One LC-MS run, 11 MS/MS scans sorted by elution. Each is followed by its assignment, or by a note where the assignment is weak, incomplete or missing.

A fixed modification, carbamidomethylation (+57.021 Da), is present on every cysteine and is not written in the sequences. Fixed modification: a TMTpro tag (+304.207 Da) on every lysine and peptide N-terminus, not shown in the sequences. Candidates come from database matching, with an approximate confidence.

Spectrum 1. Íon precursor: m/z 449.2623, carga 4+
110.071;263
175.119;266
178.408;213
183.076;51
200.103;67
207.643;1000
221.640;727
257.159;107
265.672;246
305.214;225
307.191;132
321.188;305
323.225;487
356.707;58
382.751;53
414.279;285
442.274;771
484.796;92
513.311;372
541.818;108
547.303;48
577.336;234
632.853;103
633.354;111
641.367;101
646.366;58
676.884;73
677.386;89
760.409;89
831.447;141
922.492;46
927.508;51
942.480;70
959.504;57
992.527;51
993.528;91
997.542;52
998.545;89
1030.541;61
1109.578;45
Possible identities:
  HAQAAYRQP(ox)K 35%
  anything else 65%
Identified fragments:
110.071;263 = immonium H
175.119;266 = ?
178.408;213 = ?
183.076;51 = ?
200.103;67 = internal AQ
207.643;1000 = ?
221.640;727 = b(1) 2+
257.159;107 = b(2) 2+
265.672;246 = ?
305.214;225 = whole tag
307.191;132 = ?
321.188;305 = b(3) 2+
323.225;487 = ?
356.707;58 = b(4) 2+
382.751;53 = ?
414.279;285 = a(1)
442.274;771 = b(1)
484.796;92 = ?
513.311;372 = b(2)
541.818;108 = y(6) 2+
547.303;48 = ?
577.336;234 = y(7) 2+
632.853;103 = y(8)-NH3 2+
633.354;111 = y(8)-NH3 2+ isotope
641.367;101 = b(3)
646.366;58 = ?
676.884;73 = y(9) 2+
677.386;89 = y(9) 2+ isotope
760.409;89 = ?
831.447;141 = ?
922.492;46 = ?
927.508;51 = ?
942.480;70 = ?
959.504;57 = ?
992.527;51 = ?
993.528;91 = ?
997.542;52 = ?
998.545;89 = ?
1030.541;61 = ?
1109.578;45 = ?

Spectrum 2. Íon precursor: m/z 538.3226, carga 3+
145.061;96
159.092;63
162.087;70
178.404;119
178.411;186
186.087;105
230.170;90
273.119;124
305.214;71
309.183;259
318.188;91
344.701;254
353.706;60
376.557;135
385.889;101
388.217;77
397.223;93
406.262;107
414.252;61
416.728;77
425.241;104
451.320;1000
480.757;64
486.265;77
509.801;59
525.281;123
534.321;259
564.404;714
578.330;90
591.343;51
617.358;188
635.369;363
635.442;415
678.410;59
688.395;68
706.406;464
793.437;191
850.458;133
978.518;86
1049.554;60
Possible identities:
  TQTASGQALK 99%
Modified residues: only the fixed ones
Identified fragments:
145.061;96 = internal SG
159.092;63 = ?
162.087;70 = ?
178.404;119 = ?
178.411;186 = ?
186.087;105 = internal GQ
230.170;90 = ?
273.119;124 = internal SGQ
305.214;71 = whole tag
309.183;259 = ?
318.188;91 = ?
344.701;254 = ?
353.706;60 = ?
376.557;135 = ?
385.889;101 = ?
388.217;77 = ?
397.223;93 = ?
406.262;107 = b(1)
414.252;61 = ?
416.728;77 = ?
425.241;104 = ?
451.320;1000 = y(1)
480.757;64 = ?
486.265;77 = ?
509.801;59 = ?
525.281;123 = ?
534.321;259 = b(2)
564.404;714 = y(2)
578.330;90 = ?
591.343;51 = ?
617.358;188 = b(3)-H2O
635.369;363 = b(3)
635.442;415 = y(3)
678.410;59 = a(4)
688.395;68 = b(4)-H2O
706.406;464 = b(4)
793.437;191 = b(5)
850.458;133 = b(6)
978.518;86 = b(7)
1049.554;60 = b(8)

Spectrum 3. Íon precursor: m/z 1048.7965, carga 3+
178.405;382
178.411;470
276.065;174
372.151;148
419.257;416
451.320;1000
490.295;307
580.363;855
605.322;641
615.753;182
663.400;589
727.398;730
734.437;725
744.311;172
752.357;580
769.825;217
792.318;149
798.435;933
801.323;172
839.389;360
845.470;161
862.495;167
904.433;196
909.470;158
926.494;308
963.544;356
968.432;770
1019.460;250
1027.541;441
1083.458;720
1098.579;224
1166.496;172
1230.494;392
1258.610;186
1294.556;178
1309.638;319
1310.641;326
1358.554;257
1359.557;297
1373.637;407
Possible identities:
  NADM(diox)SEDMQQDAVDCATQAM(ox)EK 70%
  NADMSEDM(diox)QQDAVDCATQAM(ox)EK 15%
Identified fragments (best match):
178.405;382 = ?
178.411;470 = ?
276.065;174 = internal DC
372.151;148 = internal QQD
419.257;416 = b(1)
451.320;1000 = y(1)
490.295;307 = b(2)
580.363;855 = y(2)
605.322;641 = b(3)
615.753;182 = ?
663.400;589 = y(3)-CH4SO
727.398;730 = y(3)
734.437;725 = y(4)-CH4SO
744.311;172 = ?
752.357;580 = ?
769.825;217 = ?
792.318;149 = ?
798.435;933 = y(4)
801.323;172 = ?
839.389;360 = ?
845.470;161 = ?
862.495;167 = y(5)-CH4SO
904.433;196 = ?
909.470;158 = y(5)-NH3
926.494;308 = y(5)
963.544;356 = y(6)-CH4SO
968.432;770 = ?
1019.460;250 = ?
1027.541;441 = y(6)
1083.458;720 = ?
1098.579;224 = y(7)
1166.496;172 = ?
1230.494;392 = b(8)
1258.610;186 = y(8)
1294.556;178 = ?
1309.638;319 = y(9)-CH4SO
1310.641;326 = y(9)-CH4SO isotope
1358.554;257 = b(9)
1359.557;297 = b(9) isotope
1373.637;407 = y(9)

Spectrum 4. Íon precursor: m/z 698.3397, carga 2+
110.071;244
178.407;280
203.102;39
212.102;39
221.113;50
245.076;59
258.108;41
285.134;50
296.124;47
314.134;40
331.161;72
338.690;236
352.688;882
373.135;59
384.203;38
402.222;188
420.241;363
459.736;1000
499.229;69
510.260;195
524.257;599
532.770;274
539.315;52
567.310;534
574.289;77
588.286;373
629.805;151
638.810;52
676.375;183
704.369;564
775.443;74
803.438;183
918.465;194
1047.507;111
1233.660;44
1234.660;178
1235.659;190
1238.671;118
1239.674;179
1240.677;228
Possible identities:
  DFHVDEQTT 99%
Modified residues: only the fixed ones
Identified fragments:
110.071;244 = immonium H
178.407;280 = ?
203.102;39 = y(2)-H2O
212.102;39 = ?
221.113;50 = y(2)
245.076;59 = internal DE
258.108;41 = internal EQ
285.134;50 = internal FH
296.124;47 = ?
314.134;40 = ?
331.161;72 = y(3)-H2O
338.690;236 = ?
352.688;882 = ?
373.135;59 = internal DEQ
384.203;38 = internal FHV
402.222;188 = b(4) 2+
420.241;363 = b(1)
459.736;1000 = b(5) 2+
499.229;69 = internal FHVD
510.260;195 = ?
524.257;599 = b(6) 2+
532.770;274 = ?
539.315;52 = a(2)
567.310;534 = b(2)
574.289;77 = ?
588.286;373 = b(7) 2+
629.805;151 = b(8)-H2O 2+
638.810;52 = b(8) 2+
676.375;183 = a(3)
704.369;564 = b(3)
775.443;74 = a(4)
803.438;183 = b(4)
918.465;194 = b(5)
1047.507;111 = b(6)
1233.660;44 = ?
1234.660;178 = ?
1235.659;190 = ?
1238.671;118 = ?
1239.674;179 = ?
1240.677;228 = ?

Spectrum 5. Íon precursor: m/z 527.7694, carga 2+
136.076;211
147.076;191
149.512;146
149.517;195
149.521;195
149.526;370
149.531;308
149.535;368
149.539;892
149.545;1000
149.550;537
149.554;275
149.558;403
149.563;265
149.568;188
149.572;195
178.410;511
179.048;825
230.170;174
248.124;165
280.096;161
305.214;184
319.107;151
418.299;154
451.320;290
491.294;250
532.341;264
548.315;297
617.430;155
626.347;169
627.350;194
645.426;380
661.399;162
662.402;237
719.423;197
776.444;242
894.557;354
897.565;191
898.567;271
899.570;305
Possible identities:
  WGLGGTC 95%
Modified residues: only the fixed ones
Identified fragments:
136.076;211 = ?
147.076;191 = ?
149.512;146 = ?
149.517;195 = ?
149.521;195 = ?
149.526;370 = ?
149.531;308 = ?
149.535;368 = ?
149.539;892 = ?
149.545;1000 = ?
149.550;537 = ?
149.554;275 = ?
149.558;403 = ?
149.563;265 = ?
149.568;188 = ?
149.572;195 = ?
178.410;511 = ?
179.048;825 = y(1)
230.170;174 = ?
248.124;165 = ?
280.096;161 = y(2)
305.214;184 = whole tag
319.107;151 = y(3)-H2O
418.299;154 = ?
451.320;290 = ?
491.294;250 = b(1)
532.341;264 = ?
548.315;297 = b(2)
617.430;155 = ?
626.347;169 = ?
627.350;194 = ?
645.426;380 = ?
661.399;162 = b(3)
662.402;237 = ?
719.423;197 = ?
776.444;242 = ?
894.557;354 = ?
897.565;191 = ?
898.567;271 = ?
899.570;305 = ?

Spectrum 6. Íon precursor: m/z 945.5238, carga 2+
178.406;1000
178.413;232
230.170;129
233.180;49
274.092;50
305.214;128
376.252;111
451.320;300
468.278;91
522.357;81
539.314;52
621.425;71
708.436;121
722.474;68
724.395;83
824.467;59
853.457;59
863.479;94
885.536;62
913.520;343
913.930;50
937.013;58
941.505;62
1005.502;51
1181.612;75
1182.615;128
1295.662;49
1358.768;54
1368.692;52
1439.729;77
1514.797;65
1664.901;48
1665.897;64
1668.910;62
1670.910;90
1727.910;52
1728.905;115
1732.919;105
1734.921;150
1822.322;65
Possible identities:
  AYGQQLTDWAK isolated at M+1 95%
Modified residues: only the fixed ones
Identified fragments:
178.406;1000 = ?
178.413;232 = ?
230.170;129 = ?
233.180;49 = ?
274.092;50 = ?
305.214;128 = whole tag
376.252;111 = b(1)
451.320;300 = y(1)
468.278;91 = ?
522.357;81 = y(2)
539.314;52 = b(2)
621.425;71 = ?
708.436;121 = y(3)
722.474;68 = ?
724.395;83 = b(4)
824.467;59 = ?
853.457;59 = ?
863.479;94 = ?
885.536;62 = ?
913.520;343 = ?
913.930;50 = ?
937.013;58 = ?
941.505;62 = ?
1005.502;51 = ?
1181.612;75 = b(8)
1182.615;128 = b(8) isotope
1295.662;49 = ?
1358.768;54 = ?
1368.692;52 = ?
1439.729;77 = ?
1514.797;65 = ?
1664.901;48 = ?
1665.897;64 = ?
1668.910;62 = ?
1670.910;90 = ?
1727.910;52 = ?
1728.905;115 = ?
1732.919;105 = ?
1734.921;150 = ?
1822.322;65 = ?

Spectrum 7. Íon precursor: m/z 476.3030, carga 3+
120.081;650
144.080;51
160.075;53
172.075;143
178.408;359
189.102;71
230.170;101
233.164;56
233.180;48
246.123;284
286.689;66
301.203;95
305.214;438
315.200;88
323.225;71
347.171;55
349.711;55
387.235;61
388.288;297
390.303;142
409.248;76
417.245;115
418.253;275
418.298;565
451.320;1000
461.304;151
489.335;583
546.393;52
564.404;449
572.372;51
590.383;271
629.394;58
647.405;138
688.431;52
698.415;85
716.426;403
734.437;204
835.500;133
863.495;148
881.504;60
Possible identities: not identified

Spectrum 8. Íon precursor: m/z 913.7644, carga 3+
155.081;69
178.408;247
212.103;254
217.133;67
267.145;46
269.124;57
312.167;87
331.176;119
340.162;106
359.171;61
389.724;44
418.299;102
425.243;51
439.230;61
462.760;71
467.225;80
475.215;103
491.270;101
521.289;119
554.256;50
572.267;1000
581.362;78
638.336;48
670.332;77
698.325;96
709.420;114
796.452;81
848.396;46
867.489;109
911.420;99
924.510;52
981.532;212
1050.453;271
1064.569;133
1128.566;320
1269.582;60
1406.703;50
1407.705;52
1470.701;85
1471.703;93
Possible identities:
  LYQSAGGM(ox)PGGMPGGFPGGGAPPSGGAS 90%
Modified residues: oxidation on M8
Identified fragments:
155.081;69 = internal PG
178.408;247 = ?
212.103;254 = internal PGG
217.133;67 = ?
267.145;46 = ?
269.124;57 = internal PGGG
312.167;87 = ?
331.176;119 = ?
340.162;106 = internal PGGGA
359.171;61 = internal PGGF
389.724;44 = ?
418.299;102 = b(1)
425.243;51 = ?
439.230;61 = ?
462.760;71 = ?
467.225;80 = internal PPSGGA
475.215;103 = y(6)
491.270;101 = ?
521.289;119 = ?
554.256;50 = y(7)-H2O
572.267;1000 = y(7)
581.362;78 = b(2)
638.336;48 = ?
670.332;77 = ?
698.325;96 = ?
709.420;114 = b(3)
796.452;81 = b(4)
848.396;46 = ?
867.489;109 = b(5)
911.420;99 = y(12)
924.510;52 = b(6)
981.532;212 = b(7)
1050.453;271 = ?
1064.569;133 = b(8)-CH4SO
1128.566;320 = b(8)
1269.582;60 = y(16)
1406.703;50 = b(12)-CH4SO
1407.705;52 = b(12)-CH4SO isotope
1470.701;85 = b(12)
1471.703;93 = b(12) isotope

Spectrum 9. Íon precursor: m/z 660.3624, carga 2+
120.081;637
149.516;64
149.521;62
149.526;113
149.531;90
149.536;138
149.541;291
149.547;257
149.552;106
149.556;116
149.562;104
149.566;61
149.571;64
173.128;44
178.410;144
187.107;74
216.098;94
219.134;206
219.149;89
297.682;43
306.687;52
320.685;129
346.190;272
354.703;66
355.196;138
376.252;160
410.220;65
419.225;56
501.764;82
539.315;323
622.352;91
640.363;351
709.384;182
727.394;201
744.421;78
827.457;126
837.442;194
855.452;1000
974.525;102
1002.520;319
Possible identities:
  AYTSQFVSL 99%
Modified residues: only the fixed ones
Identified fragments:
120.081;637 = immonium F
149.516;64 = ?
149.521;62 = ?
149.526;113 = ?
149.531;90 = ?
149.536;138 = ?
149.541;291 = ?
149.547;257 = ?
149.552;106 = ?
149.556;116 = ?
149.562;104 = ?
149.566;61 = ?
149.571;64 = ?
173.128;44 = ?
178.410;144 = ?
187.107;74 = internal VS
216.098;94 = internal SQ
219.134;206 = y(2)
219.149;89 = ?
297.682;43 = ?
306.687;52 = ?
320.685;129 = ?
346.190;272 = ?
354.703;66 = ?
355.196;138 = ?
376.252;160 = b(1)
410.220;65 = ?
419.225;56 = ?
501.764;82 = ?
539.315;323 = b(2)
622.352;91 = b(3)-H2O
640.363;351 = b(3)
709.384;182 = b(4)-H2O
727.394;201 = b(4)
744.421;78 = ?
827.457;126 = a(5)
837.442;194 = b(5)-H2O
855.452;1000 = b(5)
974.525;102 = a(6)
1002.520;319 = b(6)

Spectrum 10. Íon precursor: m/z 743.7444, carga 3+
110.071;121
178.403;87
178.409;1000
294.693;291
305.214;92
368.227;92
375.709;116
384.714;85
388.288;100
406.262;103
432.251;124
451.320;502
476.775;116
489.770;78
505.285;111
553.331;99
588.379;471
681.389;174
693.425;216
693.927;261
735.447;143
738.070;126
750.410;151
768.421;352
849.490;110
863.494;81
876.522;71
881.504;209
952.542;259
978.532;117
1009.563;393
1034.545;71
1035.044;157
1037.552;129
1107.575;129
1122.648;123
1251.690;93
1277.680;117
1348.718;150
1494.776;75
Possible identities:
  TFQSIAGLEENFHK 99%
Modified residues: only the fixed ones
Identified fragments:
110.071;121 = immonium H
178.403;87 = ?
178.409;1000 = ?
294.693;291 = y(2) 2+
305.214;92 = whole tag
368.227;92 = y(3) 2+
375.709;116 = ?
384.714;85 = ?
388.288;100 = ?
406.262;103 = b(1)
432.251;124 = ?
451.320;502 = y(1)
476.775;116 = ?
489.770;78 = y(5) 2+
505.285;111 = ?
553.331;99 = b(2)
588.379;471 = y(2)
681.389;174 = b(3)
693.425;216 = ?
693.927;261 = ?
735.447;143 = y(3)
738.070;126 = parent-NH3 3+
750.410;151 = b(4)-H2O
768.421;352 = b(4)
849.490;110 = y(4)
863.494;81 = b(5)-H2O
876.522;71 = ?
881.504;209 = b(5)
952.542;259 = b(6)
978.532;117 = y(5)
1009.563;393 = b(7)
1034.545;71 = ?
1035.044;157 = ?
1037.552;129 = ?
1107.575;129 = y(6)
1122.648;123 = b(8)
1251.690;93 = b(9)
1277.680;117 = y(8)
1348.718;150 = y(9)
1494.776;75 = b(11)

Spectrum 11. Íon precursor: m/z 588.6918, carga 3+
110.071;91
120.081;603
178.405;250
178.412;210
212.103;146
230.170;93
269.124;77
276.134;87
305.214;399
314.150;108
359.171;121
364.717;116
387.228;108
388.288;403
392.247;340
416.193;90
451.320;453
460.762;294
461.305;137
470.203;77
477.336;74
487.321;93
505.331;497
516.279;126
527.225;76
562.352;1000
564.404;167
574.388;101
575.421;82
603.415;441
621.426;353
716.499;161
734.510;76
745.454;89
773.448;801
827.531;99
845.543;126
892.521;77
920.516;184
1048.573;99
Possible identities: no peptide assigned

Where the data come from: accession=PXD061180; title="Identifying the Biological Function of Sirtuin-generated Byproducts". organism=Homo sapiens. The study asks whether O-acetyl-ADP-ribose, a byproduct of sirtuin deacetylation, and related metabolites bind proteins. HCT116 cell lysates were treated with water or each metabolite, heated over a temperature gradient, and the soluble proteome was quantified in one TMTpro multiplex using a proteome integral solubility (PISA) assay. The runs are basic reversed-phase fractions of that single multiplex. Experimental condition: strain: HCT116; material: cell lysate; extract: soluble fraction after 48-58 °C heat gradient; multiplexed treatments: water control, O-acetyl-ADP-ribose, ADP-ribose, nicotinamide, NAD, AMP (1 mM each). The digestion used trypsin. Spectra from Orbitrap Fusion Lumos, fragmentation method HCD.